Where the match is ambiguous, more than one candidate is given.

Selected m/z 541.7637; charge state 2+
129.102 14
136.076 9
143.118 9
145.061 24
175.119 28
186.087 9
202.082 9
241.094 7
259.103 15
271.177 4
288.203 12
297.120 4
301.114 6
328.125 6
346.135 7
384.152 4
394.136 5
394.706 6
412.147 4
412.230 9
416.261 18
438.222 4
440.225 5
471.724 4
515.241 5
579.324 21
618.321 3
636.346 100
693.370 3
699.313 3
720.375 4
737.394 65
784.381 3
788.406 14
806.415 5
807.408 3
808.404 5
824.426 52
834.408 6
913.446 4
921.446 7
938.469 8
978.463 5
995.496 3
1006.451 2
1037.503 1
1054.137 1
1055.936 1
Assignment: SGNSTGYQIR (0.99)
Modified residues: none
Calculated monoisotopic mass: 1081.5152 Da
Intensity explained: 74%
Backbone bonds with an ion: 9 of 9
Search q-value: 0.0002
Peptide ends: one end was not made by the enzyme
Residues whose order the peaks leave open: none
Annotated peaks: 136.076 -> imm Y, 145.061 -> b2, 175.119 -> y1, 202.082 -> internal NS, 241.094 -> b3-18, 259.103 -> b3, 271.177 -> y2-17, 288.203 -> y2, 328.125 -> b4-18, 346.135 -> b4, 416.261 -> y3, 579.324 -> y4, 636.346 -> y5, 737.394 -> y6, 806.415 -> y7-18, 824.426 -> y7, 921.446 -> y8-17, 938.469 -> y8, 978.463 -> y9-17, 995.496 -> y9

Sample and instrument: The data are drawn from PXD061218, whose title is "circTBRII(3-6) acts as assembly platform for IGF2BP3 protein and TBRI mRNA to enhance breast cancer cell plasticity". In terms of species, the sample is from Homo sapiens. The sample: strain: MDA-MB-231; material: cell lysate; extract: RNA pull-down with biotinylated antisense probe, on-bead tryptic digest. The proteins had been digested by trypsin. Measured on Orbitrap Exploris 480 (HCD).